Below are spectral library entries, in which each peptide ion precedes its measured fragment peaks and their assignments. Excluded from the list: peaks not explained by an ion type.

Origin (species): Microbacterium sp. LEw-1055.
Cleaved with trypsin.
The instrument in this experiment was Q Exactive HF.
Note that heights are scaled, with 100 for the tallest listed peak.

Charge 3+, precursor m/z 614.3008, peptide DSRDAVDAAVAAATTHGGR
(901.396, 100) <b9>
(841.428, 63) <y9>
(699.360, 49) <y7>
(759.327, 47) <b7>
(628.314, 41) <y6>
(770.384, 41) <y8>
(175.118, 36) <y1>
(527.269, 33) <y5>
(830.362, 31) <b8>
(289.160, 14) <y3>
(171.113, 13) <internal-AV>
(143.081, 11) <internal-AA>
(426.220, 10) <y4>
(1000.465, 10) <b10>
(187.069, 9) <internal-DA>
(644.304, 9) <b6>
(940.485, 9) <y10>
Confidence in the match: firm